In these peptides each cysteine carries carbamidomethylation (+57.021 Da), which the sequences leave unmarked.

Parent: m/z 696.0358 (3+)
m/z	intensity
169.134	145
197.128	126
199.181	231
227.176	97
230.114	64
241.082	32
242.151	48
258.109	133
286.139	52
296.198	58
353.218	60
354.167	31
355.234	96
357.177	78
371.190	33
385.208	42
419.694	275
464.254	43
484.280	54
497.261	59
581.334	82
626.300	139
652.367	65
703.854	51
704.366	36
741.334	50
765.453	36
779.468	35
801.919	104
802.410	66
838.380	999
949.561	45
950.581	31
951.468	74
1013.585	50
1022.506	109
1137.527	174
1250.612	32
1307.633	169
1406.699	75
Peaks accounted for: 169.13: PV-CO internal | 197.13: PV internal | 199.18: a2 | 227.18: b2 | 230.11: QE-CO internal | 242.15: LQ internal | 258.11: QE internal | 286.14: GID internal | 296.20: PVV internal | 353.22: PVVG internal | 355.23: b3 | 357.18: GIDA internal | 371.19: LQE internal | 385.21: VGID internal | 419.69: y7^2+ | 484.28: b4 | 497.26: y4 | 581.33: b5 | 626.30: y5 | 703.85: y13^2+ | 741.33: y6 | 779.47: b7 | 801.92: y15^2+ | 838.38: y7 | 949.56: b9 | 951.47: y8 | 1022.51: y9 | 1137.53: y10 | 1250.61: y11 | 1307.63: y12 | 1406.70: y13
Proposed peptide: LLQEPVVGIDAIPDEHNAR
How sure: 0.99
Elemental formula: C91H148N26O30
Calculated monoisotopic mass: 2085.0855 Da
Precursor mass error: +0.0 ppm
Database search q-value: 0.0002
Protein: UBC core domain-containing protein (RvY_11080-1, A0A1D1VHD7)
Location: 19-37
Organism: Ramazzottius varieornatus
Neutral mass: 2085.086 Da

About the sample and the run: The study covers Ramazzottius varieornatus and Hypsibius exemplaris. Sample details: material: storage cells; treatment: starved 48 h. Digestion of the proteins employed trypsin. Data were collected with HCD fragmentation on Orbitrap Exploris 480.